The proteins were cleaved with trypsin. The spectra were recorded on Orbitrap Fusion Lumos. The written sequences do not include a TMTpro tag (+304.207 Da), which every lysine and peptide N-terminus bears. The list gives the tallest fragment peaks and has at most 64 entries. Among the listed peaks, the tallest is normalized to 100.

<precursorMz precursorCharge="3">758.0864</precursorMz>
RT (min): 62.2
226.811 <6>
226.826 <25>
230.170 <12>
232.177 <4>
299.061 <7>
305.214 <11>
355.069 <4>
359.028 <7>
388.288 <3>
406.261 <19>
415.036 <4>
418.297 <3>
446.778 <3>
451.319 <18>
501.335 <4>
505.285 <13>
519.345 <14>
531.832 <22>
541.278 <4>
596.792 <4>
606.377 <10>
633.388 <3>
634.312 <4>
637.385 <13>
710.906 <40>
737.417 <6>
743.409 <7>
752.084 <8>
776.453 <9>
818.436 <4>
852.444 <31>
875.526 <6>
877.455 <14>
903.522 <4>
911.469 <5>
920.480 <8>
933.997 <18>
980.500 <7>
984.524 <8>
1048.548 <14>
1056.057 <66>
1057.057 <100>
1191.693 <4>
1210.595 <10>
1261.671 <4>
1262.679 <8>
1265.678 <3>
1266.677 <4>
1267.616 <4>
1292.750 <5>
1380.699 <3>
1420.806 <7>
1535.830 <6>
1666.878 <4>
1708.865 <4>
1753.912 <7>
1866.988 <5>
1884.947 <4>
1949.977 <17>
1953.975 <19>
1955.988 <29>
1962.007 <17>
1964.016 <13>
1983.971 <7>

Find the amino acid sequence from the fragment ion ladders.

Since the precursor at m/z 758.0864 has charge 3+, its neutral mass is 2271.237 Da.

For the y series, read from the C-terminus and start from water plus a proton (19.018):
y1 451.319: +432.301 = K(+304.21)
y 637.385: +186.066 = a gap that could be W, or A + D, or E + G
y 1191.693: +554.308 = an unassigned stretch
y 1292.750: +101.057 = T
y 1420.806: +128.056 = Q
y 1535.830: +115.024 = D
y 1666.878: +131.048 = M
y 1753.912: +87.034 = S
y 1866.988: +113.076 = L/I
Delta (MH+ - last y): 405.26 = T with the terminal +304.21

Take a proton (1.007) as the start and read the b series from the N-terminus:
b1 406.261: +405.254 = T with the terminal +304.21
b2 519.345: +113.084 = L/I
b3 606.377: +87.032 = S
b4 737.417: +131.040 = M
b5 852.444: +115.027 = D
b6 980.500: +128.056 = Q
b8 1210.595: +230.095 = a gap that could be E + T, or M + V
b9 1267.616: +57.021 = G
b10 1380.699: +113.083 = L/I

Between the cleavages of b 1210.595 and y 1191.693, by the precursor mass: 129.04 = E
Between the cleavages of b 1380.699 and y 637.385, by the precursor mass: 255.17 = a gap that could be R + V

Sequence with mass gaps: TLSMDQTEGL{255.17}{186.066}K. L stands for leucine or isoleucine, which have the same mass.

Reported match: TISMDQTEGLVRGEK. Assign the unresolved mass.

VR accounts for the 255.17 gap (calc. 255.170).
GE accounts for the 186.066 gap (calc. 186.064).
Peptide mass: 2271.239 Da (calculated).

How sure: 99%
Peak annotations:
- 451.319: y1
- 637.385: y3
- 446.778: y5++
- 531.832: y7++
- 1191.693: y8
- 1292.750: y9
- 1420.806: y10
- 710.906: y10++
- 1535.830: y11
- 1666.878: y12
- 1753.912: y13
- 877.455: y13++
- 1866.988: y14
- 933.997: y14++
- 406.261: b1
- 519.345: b2
- 606.377: b3
- 737.417: b4
- 852.444: b5
- 980.500: b6
- 1210.595: b8
- 1267.616: b9
- 1380.699: b10
- 818.436: b12++
- 911.469: b14++
- 776.453: y4-NH3
- 875.526: y5-NH3
- 501.335: b2-H2O
- 752.084: precursor-H2O+++
- 305.214: whole tag